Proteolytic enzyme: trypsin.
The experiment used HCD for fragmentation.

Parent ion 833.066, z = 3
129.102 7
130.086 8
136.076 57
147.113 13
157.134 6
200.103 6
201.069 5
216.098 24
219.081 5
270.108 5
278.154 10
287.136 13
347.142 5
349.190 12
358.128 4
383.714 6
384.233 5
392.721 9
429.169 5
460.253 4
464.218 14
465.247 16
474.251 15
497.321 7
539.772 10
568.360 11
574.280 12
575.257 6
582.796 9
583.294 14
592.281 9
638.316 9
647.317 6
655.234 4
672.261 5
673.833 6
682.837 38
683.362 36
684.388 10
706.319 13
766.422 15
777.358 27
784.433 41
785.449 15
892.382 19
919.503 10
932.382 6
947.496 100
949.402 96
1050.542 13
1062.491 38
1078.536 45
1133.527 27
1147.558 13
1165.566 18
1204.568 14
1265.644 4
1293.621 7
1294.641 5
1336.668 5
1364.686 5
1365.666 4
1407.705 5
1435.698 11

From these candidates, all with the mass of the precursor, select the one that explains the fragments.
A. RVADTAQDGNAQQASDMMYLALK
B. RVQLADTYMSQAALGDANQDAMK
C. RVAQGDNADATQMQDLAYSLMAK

Answer: B

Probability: 99%
Fragment annotation:
147.113 → y1
278.154 → y2
349.190 → y3
464.218 → y4
592.281 → y5
706.319 → y6
777.358 → y7
892.382 → y8
949.402 → y9
1062.491 → y10
1133.527 → y11
1204.568 → y12
384.233 → b3
497.321 → b4
568.360 → b5
784.433 → b7
392.721 → b7^2+
947.496 → b8
474.251 → b8^2+
1078.536 → b9
539.772 → b9^2+
1165.566 → b10
583.294 → b10^2+
1293.621 → b11
647.317 → b11^2+
682.837 → b12^2+
1435.698 → b13
129.102 → y1-18
130.086 → y1-17
575.257 → y5-17
932.382 → y9-17
766.422 → b7-18
383.714 → b7-18^2+
465.247 → b8-18^2+
1147.558 → b10-18
574.280 → b10-18^2+
638.316 → b11-18^2+
673.833 → b12-18^2+
919.503 → a8
1050.542 → a9
1407.705 → a13
200.103 → internal QA
201.069 → internal MS-18
216.098 → internal SQ
219.081 → internal MS
287.136 → internal SQA
347.142 → internal MSQ
136.076 → imm(Y)